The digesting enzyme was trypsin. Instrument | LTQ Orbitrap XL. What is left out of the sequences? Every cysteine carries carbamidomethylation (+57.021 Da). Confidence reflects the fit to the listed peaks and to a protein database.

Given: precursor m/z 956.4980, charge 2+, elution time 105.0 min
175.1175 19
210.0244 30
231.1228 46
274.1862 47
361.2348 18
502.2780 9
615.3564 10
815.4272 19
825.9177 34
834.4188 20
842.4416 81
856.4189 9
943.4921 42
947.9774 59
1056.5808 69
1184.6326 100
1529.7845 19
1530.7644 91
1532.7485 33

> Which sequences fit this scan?
LDEQNKQLQAELQQAR
Confidence in the match: confident
Runners-up: none close

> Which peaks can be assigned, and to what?
175.1175 [y(1)+], 502.2780 [y(4)+], 615.3564 [y(5)+], 815.4272 [y(7)+], 842.4416 [y(14)++], 856.4189 [b(7)+], 943.4921 [y(8)+], 947.9774 [precursor-NH3++], 1056.5808 [y(9)+], 1184.6326 [y(10)+]

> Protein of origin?
DUF2076 domain-containing protein (PP_4770, Q88DQ3), residues 62 to 77.